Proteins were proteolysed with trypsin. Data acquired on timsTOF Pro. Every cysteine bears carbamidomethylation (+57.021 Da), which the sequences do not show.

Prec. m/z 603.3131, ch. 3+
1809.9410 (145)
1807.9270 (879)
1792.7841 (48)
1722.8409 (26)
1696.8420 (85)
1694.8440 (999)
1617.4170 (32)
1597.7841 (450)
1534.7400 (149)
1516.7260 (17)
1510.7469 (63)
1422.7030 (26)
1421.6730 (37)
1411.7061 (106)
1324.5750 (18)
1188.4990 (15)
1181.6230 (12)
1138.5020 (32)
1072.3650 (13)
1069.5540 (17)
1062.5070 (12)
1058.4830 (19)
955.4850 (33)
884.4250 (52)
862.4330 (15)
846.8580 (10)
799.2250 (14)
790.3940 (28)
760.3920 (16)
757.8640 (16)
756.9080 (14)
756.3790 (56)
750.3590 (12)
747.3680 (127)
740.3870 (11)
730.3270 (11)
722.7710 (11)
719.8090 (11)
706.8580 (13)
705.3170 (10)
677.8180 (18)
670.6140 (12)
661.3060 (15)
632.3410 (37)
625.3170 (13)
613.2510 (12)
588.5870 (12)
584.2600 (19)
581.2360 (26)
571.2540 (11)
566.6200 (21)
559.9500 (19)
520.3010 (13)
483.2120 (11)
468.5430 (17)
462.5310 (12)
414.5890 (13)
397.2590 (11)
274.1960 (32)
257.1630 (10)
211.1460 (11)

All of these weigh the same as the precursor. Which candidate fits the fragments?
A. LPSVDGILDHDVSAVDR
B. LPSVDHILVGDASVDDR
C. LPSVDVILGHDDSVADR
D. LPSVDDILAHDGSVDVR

Selected: D, LPSVDDILAHDGSVDVR. In terms of matched b and y ions, the counts are 5 for A, 5 for B, 5 for C and 11 for D.

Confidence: very high, 99%
Assignments: 211.1460 (b2) | 257.1630 (y2-NH3) | 632.3410 (y6) | 730.3270 (y7-NH3) | 740.3870 (b7) | 747.3680 (y7) | 790.3940 (y15-H2O++) | 884.4250 (y8) | 1181.6230 (y11) | 1411.7061 (y13) | 1510.7469 (y14) | 1516.7260 (b15-H2O) | 1534.7400 (b15) | 1597.7841 (y15) | 1694.8440 (y16) | 1807.9270 (p)